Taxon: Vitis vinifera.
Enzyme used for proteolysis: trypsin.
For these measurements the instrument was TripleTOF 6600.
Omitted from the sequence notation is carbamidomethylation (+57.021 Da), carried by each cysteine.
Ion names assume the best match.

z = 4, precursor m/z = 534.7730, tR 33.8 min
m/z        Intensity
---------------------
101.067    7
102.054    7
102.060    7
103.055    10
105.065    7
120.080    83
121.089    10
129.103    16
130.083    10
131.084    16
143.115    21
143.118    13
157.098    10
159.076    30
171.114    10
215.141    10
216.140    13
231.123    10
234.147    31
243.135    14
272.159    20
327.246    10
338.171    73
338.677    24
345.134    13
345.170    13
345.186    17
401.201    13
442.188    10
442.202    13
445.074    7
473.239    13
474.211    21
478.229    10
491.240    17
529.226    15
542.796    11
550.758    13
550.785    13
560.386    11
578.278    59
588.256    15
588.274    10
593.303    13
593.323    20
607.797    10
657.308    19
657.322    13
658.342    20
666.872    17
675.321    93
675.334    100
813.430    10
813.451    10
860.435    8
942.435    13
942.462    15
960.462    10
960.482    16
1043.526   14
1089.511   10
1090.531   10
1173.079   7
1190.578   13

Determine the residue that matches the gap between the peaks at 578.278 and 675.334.
For a gap of 97.056, the match is proline (P), with residue mass 97.053.

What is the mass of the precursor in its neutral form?
2135.063 Da. Working: subtract the proton mass 1.00728 from the m/z, then multiply by 4.

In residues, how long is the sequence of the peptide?
19 residues long.

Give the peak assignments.
234.15 y2+ +SK, 491.24 y4+ +QE, 578.28 y5+ +S, 675.33 y6+ +P, 338.17 y6++, 159.08 b2+ +TG, 272.16 b3+ +L, 401.20 b4+ +E, 1043.53 b9+, 550.79 b10++ +G, 129.10 y1-H2O+, 130.08 y1-NH3+, 216.14 y2-H2O+, 345.17 y3-H2O+, 473.24 y4-H2O+, 474.21 y4-NH3+, 657.32 y6-H2O+, 131.08 a2+, 143.12 GL-CO internal, 171.11 GL internal, 215.14 LE-CO internal, 243.14 LE internal, 442.19 PSQE internal, 529.23 PSQES internal, 102.05 Imm-E, 120.08 Imm-F, 338.68 y6++ 13C

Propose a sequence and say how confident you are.
TGLETEKHFGLFTPSQESK
How sure: 99%
Not ruled out: none found